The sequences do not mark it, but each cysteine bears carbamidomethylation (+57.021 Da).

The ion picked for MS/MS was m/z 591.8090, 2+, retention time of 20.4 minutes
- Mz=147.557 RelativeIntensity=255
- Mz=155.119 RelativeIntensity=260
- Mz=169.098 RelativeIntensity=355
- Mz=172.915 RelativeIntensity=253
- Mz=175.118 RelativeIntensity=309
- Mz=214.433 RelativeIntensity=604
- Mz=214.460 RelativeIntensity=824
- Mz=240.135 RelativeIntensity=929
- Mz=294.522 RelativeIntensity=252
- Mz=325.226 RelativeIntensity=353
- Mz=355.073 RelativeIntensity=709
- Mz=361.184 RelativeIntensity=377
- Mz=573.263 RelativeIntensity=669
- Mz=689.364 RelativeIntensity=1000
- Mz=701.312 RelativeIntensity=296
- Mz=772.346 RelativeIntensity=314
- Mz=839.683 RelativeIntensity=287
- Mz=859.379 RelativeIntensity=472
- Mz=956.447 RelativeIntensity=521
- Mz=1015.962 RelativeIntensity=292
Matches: {"ILPSAQPDGER": 0.99}
Modified residues: none
Chemical formula: C50H83N15O18
Monoisotopic mass: 1181.6041 Da
Backbone bonds with an ion: 7 of 10
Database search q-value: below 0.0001
Protein's organism: Mycobacterium tuberculosis
Order taken from the database: P7-D8, G9-E10
Ions assigned:
- Mz=147.557 RelativeIntensity=255 id=n/a
- Mz=155.119 RelativeIntensity=260 id=n/a
- Mz=169.098 RelativeIntensity=355 id=n/a
- Mz=172.915 RelativeIntensity=253 id=n/a
- Mz=175.118 RelativeIntensity=309 id=y1
- Mz=214.433 RelativeIntensity=604 id=n/a
- Mz=214.460 RelativeIntensity=824 id=n/a
- Mz=240.135 RelativeIntensity=929 id=n/a
- Mz=294.522 RelativeIntensity=252 id=n/a
- Mz=325.226 RelativeIntensity=353 id=n/a
- Mz=355.073 RelativeIntensity=709 id=n/a
- Mz=361.184 RelativeIntensity=377 id=y3
- Mz=573.263 RelativeIntensity=669 id=y5
- Mz=689.364 RelativeIntensity=1000 id=n/a
- Mz=701.312 RelativeIntensity=296 id=y6
- Mz=772.346 RelativeIntensity=314 id=y7
- Mz=839.683 RelativeIntensity=287 id=n/a
- Mz=859.379 RelativeIntensity=472 id=y8
- Mz=956.447 RelativeIntensity=521 id=y9
- Mz=1015.962 RelativeIntensity=292 id=n/a

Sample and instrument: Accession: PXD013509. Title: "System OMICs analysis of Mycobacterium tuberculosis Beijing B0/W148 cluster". This one is from Mycobacterium tuberculosis. Recorded for this sample: material: cells; medium: Middlebrook 7H9 with OADC; extract: whole-cell lysate, in-gel trypsin digest. For digestion, trypsin was used. Run on Q Exactive.